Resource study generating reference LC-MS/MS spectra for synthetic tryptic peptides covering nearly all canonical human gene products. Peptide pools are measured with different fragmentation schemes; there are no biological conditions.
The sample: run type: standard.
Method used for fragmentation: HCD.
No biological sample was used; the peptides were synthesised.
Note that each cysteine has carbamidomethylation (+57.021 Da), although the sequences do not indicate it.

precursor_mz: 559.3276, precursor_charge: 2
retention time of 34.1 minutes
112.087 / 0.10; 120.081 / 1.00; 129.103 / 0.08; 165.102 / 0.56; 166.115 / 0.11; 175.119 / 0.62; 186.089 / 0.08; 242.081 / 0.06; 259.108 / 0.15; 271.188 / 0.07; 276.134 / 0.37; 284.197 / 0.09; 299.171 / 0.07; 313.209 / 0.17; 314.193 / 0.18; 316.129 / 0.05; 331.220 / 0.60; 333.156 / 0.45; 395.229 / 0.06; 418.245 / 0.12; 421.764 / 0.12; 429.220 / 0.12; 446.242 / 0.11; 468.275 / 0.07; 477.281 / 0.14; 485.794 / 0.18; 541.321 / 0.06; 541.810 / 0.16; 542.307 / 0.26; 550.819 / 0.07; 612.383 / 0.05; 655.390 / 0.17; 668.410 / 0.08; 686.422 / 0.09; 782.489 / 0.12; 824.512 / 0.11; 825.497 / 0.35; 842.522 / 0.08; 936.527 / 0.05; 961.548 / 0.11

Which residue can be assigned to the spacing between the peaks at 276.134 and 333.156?
With a residue mass of 57.021, glycine (G) matches the gap of 57.022.

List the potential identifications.
* FQGLLLDRR (confident)

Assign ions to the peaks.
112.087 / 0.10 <immonium R-NH3>; 120.081 / 1.00 <immonium F>; 129.103 / 0.08 <?>; 165.102 / 0.56 <?>; 166.115 / 0.11 <?>; 175.119 / 0.62 <y1>; 186.089 / 0.08 <QG internal>; 242.081 / 0.06 <?>; 259.108 / 0.15 <b2-NH3>; 271.188 / 0.07 <?>; 276.134 / 0.37 <b2>; 284.197 / 0.09 <GLL internal>; 299.171 / 0.07 <QGL internal>; 313.209 / 0.17 <y2-H2O>; 314.193 / 0.18 <y2-NH3>; 316.129 / 0.05 <b3-NH3>; 331.220 / 0.60 <y2>; 333.156 / 0.45 <b3>; 395.229 / 0.06 <?>; 418.245 / 0.12 <a4>; 421.764 / 0.12 <y7(2+)>; 429.220 / 0.12 <?>; 446.242 / 0.11 <b4>; 468.275 / 0.07 <?>; 477.281 / 0.14 <y8-NH3(2+)>; 485.794 / 0.18 <y8(2+)>; 541.321 / 0.06 <y4-H2O>; 541.810 / 0.16 <?>; 542.307 / 0.26 <?>; 550.819 / 0.07 <parent-NH3(2+)>; 612.383 / 0.05 <?>; 655.390 / 0.17 <?>; 668.410 / 0.08 <?>; 686.422 / 0.09 <?>; 782.489 / 0.12 <?>; 824.512 / 0.11 <y7-H2O>; 825.497 / 0.35 <y7-NH3>; 842.522 / 0.08 <y7>; 936.527 / 0.05 <?>; 961.548 / 0.11 <?>

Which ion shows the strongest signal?
m/z 120.081 is assigned as immonium F, that is, the immonium ion of phenylalanine.